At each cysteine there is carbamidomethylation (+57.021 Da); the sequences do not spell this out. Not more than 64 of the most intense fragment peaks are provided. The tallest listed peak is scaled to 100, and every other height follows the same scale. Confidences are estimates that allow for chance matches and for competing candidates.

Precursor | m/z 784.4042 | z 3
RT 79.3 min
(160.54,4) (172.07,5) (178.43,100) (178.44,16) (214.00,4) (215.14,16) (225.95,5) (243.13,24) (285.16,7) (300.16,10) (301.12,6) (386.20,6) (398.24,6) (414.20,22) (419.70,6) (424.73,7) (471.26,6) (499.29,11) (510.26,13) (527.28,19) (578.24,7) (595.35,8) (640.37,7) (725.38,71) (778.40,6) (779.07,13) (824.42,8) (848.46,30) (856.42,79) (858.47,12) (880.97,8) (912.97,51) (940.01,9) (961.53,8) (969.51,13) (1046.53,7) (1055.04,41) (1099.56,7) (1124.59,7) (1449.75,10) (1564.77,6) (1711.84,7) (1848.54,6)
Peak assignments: 848.46 (y7); 424.73 (y7 2+); 961.53 (y8 +L); 1449.75 (y12); 725.38 (y12 2+); 1564.77 (y13 +D); 1711.84 (y14 +F); 856.42 (y14 2+); 912.97 (y15 2+ +I); 969.51 (y16 2+ +L); 1055.04 (y18 2+ +GN); 243.13 (b2 +IE); 300.16 (b3 +G); 414.20 (b4 +N); 527.28 (b5 +L); 640.37 (b6 +I); 824.42 (y14-CH4SO 2+); 880.97 (y15-CH4SO 2+); 1046.53 (y18-NH3 2+); 510.26 (b5-NH3); 215.14 (a2); 386.20 (a4); 499.29 (a5); 778.40 (precursor-H2O 3+); 172.07 (int. GN); 285.16 (int. GNL); 301.12 (int. EGN); 398.24 (int. GNLI)
First choice: IEGNLIFDPNNYLPKESM[Oxidation]LK, confident
Calculated mass: 2350.1879 Da; Bond coverage: 9 of 19; Protein: Apolipoprotein B-100 (APOB, P04114); Position in protein: 655-674; Order not fixed by the main ion series: I1-E2, P9-Y12, P14-K20

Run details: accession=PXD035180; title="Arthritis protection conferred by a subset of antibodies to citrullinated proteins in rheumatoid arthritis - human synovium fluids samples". The sample was taken from Homo sapiens. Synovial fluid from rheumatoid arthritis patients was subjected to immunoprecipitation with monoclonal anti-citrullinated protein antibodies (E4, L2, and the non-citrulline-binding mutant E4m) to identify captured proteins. Conditions of this sample: material: synovial fluid, immunoprecipitated; clinical group: rheumatoid arthritis. Digestion protease: trypsin. Fragmentation by HCD; spectra measured on Orbitrap Fusion Lumos.